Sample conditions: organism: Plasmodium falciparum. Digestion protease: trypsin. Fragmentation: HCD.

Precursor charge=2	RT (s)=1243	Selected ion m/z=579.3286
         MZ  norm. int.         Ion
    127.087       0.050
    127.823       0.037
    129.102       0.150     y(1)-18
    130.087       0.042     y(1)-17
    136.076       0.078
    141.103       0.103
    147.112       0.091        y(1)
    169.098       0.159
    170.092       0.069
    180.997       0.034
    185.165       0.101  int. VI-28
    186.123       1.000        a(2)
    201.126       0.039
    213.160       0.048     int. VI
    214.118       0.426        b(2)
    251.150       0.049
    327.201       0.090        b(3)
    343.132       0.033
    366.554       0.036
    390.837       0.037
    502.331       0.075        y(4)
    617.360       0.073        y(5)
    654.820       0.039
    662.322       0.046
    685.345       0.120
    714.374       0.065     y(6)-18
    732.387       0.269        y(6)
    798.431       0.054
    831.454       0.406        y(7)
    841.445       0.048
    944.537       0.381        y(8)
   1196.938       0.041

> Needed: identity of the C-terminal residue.
That is lysine (K).

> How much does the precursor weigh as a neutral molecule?
1156.643 Da, found by subtracting 1.00728 from the m/z and multiplying the difference by 2.

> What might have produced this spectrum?
NVIVDDNKLK (prob. 0.99)

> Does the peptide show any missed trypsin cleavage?
1, C-terminal to K8.

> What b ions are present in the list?
b2 and b3.